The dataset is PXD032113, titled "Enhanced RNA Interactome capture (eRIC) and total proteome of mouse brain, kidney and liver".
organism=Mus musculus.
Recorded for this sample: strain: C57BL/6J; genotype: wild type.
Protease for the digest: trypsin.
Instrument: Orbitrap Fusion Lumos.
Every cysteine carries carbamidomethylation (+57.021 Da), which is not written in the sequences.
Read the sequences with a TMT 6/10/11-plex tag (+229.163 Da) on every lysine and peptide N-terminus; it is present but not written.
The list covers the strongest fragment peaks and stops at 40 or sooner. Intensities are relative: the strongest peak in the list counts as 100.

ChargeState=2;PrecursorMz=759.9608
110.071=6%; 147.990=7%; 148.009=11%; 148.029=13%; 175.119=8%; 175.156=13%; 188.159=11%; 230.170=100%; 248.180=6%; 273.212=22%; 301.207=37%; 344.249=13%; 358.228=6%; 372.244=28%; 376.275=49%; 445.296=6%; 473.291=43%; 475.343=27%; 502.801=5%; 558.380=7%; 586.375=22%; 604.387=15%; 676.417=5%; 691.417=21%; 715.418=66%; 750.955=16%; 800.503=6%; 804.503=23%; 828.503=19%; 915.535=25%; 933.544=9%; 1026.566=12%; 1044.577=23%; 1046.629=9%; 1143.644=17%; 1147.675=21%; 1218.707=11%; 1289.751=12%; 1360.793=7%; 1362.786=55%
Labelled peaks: 230.170 -> cleaved tag | 273.212 -> a1 | 301.207 -> b1 | 344.249 -> a2 | 372.244 -> b2 | 376.275 -> y1 | 445.296 -> a3 | 473.291 -> b3 | 475.343 -> y2 | 558.380 -> a4 | 586.375 -> b4 | 604.387 -> y3 | 691.417 -> y4 | 715.418 -> b5 | 750.955 -> parent-H2O^2 | 800.503 -> a6 | 804.503 -> y5 | 828.503 -> b6 | 915.535 -> b7 | 933.544 -> y6 | 1026.566 -> b8-H2O | 1044.577 -> b8 | 1046.629 -> y7 | 1143.644 -> b9 | 1147.675 -> y8 | 1218.707 -> y9
Best candidate: AATLELSEVK
Confidence: secure
Modified residues: only the fixed ones
Elemental formula: C62[13C]8H121N13[15N]2O21
Error: -0.0 ppm
Bond coverage: 9 of 9
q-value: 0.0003
From protein: Golgin subfamily A member 3 (Golga3, P55937)
Position in protein: 1207-1216
Precursor neutral mass: 1517.907 Da
Residues the ladder does not order: none